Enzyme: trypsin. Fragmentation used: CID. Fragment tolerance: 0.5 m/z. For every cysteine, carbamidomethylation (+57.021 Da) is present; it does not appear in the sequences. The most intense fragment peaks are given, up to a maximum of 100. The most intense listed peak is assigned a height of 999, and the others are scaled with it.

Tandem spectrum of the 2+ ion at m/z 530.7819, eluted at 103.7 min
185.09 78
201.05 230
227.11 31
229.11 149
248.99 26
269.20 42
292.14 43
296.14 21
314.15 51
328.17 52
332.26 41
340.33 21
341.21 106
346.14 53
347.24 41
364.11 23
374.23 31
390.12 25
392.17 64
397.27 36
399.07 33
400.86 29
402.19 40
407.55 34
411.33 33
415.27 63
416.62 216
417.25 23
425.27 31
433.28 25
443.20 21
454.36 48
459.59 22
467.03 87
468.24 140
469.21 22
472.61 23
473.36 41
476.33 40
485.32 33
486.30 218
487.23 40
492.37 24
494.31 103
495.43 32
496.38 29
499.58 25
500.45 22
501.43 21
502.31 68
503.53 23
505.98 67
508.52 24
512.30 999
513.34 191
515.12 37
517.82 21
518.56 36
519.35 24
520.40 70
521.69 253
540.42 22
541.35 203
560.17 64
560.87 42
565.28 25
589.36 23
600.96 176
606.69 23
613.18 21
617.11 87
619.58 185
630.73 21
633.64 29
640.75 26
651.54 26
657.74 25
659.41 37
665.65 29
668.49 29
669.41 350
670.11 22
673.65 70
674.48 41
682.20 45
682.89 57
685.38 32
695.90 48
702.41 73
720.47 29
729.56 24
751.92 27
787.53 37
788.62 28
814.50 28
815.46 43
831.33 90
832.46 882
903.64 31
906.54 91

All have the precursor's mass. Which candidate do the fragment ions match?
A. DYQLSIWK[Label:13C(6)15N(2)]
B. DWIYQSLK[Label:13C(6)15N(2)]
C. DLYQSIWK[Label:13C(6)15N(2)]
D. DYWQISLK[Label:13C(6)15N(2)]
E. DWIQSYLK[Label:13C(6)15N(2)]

Option C: DLYQSIWK[Label:13C(6)15N(2)]. How many b and y ions match? 10 for A, 3 for B, 12 for C, 4 for D and 5 for E.

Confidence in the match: 0.99
Identified fragments:
832.46 y6
669.41 y5
521.69 prec-H2O^2
201.05 a2
416.62 y6^2
541.35 y4
229.11 b2
341.21 y2
906.54 b7
702.41 b6-H2O
502.31 b4-H2O
392.17 b3
454.36 y3
815.46 y6-NH3
374.23 b3-H2O
720.47 b6
814.50 y6-H2O